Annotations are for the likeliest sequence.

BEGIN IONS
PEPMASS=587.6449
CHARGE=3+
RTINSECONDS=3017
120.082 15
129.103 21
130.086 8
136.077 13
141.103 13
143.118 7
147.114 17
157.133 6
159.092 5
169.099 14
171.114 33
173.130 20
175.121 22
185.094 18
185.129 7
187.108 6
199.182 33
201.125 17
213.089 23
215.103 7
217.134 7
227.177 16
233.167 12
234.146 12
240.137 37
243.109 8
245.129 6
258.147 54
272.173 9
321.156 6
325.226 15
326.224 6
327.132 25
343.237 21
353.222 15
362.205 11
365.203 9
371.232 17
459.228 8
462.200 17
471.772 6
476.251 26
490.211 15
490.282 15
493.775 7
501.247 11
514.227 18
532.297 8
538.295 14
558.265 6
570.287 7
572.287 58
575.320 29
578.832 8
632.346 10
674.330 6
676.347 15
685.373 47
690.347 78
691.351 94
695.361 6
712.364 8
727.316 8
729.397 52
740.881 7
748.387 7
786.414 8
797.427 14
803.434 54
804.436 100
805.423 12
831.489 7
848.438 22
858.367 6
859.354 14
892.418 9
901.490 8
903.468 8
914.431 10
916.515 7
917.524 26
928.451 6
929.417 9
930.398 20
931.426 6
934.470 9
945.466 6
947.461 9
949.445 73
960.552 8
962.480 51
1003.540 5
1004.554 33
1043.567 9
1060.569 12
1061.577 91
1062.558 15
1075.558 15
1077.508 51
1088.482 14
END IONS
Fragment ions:
- 175.121: y1 +R
- 632.346: y5
- 729.397: y6 +P
- 365.203: y6^2+
- 947.461: y8 +SM
- 169.099: b2 +AP
- 901.490: b9
- 712.364: y6-17
- 797.427: b8-17
- 141.103: a2
Match: APIGPHLQSMPSEQIR
Match probability: 55%
Measured neutral mass: 1759.913 Da

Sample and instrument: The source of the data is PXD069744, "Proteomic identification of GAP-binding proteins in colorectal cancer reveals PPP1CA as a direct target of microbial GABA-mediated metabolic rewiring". Source organism: Homo sapiens. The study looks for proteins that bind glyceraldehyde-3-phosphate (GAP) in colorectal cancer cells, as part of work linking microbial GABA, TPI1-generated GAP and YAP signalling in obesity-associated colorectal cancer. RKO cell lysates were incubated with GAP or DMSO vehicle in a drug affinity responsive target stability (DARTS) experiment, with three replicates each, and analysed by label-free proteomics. Recorded for this sample: strain: RKO; material: cell lysate; health: colorectal cancer; treatment: glyceraldehyde 3-phosphate. Digestion was done with trypsin. Instrument used: Orbitrap Fusion Lumos. Fragmentation used: HCD.